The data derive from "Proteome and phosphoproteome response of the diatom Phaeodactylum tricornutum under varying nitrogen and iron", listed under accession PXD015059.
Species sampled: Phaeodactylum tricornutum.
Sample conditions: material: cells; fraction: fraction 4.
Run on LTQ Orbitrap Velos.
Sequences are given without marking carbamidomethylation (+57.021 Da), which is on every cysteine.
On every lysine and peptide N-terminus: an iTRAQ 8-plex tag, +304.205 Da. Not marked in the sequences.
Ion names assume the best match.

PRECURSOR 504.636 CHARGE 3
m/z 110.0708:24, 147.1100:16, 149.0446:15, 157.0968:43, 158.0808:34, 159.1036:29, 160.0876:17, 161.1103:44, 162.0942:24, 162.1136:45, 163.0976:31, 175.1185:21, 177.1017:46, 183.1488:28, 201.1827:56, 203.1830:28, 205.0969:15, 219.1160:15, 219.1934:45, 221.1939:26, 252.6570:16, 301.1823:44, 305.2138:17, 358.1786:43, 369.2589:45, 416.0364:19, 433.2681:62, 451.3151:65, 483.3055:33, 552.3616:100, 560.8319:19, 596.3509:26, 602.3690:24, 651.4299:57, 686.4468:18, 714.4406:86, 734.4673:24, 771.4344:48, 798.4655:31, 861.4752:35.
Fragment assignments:
- y1 +K, 451.32
- y2 +T, 552.36
- y3 +V, 651.43
- y4 +M[Oxidation], 798.47
- b1 +Q, 433.27
- b4 +API, 714.44
- b5 +M[Oxidation], 861.48
- y4-64, 734.47
- a4, 686.45
- p-64^3+, 483.31
- int(PIM[Oxidation]), 358.18
- tag ion, 305.21
Peptide: QAPIM[Oxidation]VTK, probability 0.99
Mods: oxidation on M5 | Calculated monoisotopic mass: 1510.9003 Da | Cleavages seen: 5 of 7 | Neutral mass: 1510.886 Da